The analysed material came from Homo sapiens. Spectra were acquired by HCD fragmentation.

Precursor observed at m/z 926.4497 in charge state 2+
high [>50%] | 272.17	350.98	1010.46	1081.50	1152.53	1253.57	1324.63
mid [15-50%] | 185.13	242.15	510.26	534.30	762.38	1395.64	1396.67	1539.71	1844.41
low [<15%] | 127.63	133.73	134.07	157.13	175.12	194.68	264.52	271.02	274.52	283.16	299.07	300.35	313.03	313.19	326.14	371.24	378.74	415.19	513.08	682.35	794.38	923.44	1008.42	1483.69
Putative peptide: ALGAGSAATAASEEMYVPR
Posterior probability: 0.99
Mods: none
Molecular formula: C78H126N22O28S
Share of listed intensity explained: 69%
Backbone bonds with an ion: 15 of 18
Source protein: Centrosomal protein POC5 (POC5, Q8NA72)
Observed mass: 1850.885 Da
Residues whose order the peaks leave open: A1-L2, G5-S6, E14-M15
Ions assigned: 157.13 a2 | 175.12 y1 | 185.13 b2 | 242.15 b3 | 272.17 y2 | 313.19 b4 | 371.24 y3 | 510.26 b7-H2O | 534.30 y4 | 682.35 b9-H2O | 794.38 y6 | 923.44 y7 | 1010.46 y8 | 1081.50 y9 | 1152.53 y10 | 1253.57 y11 | 1324.63 y12 | 1395.64 y13 | 1539.71 y15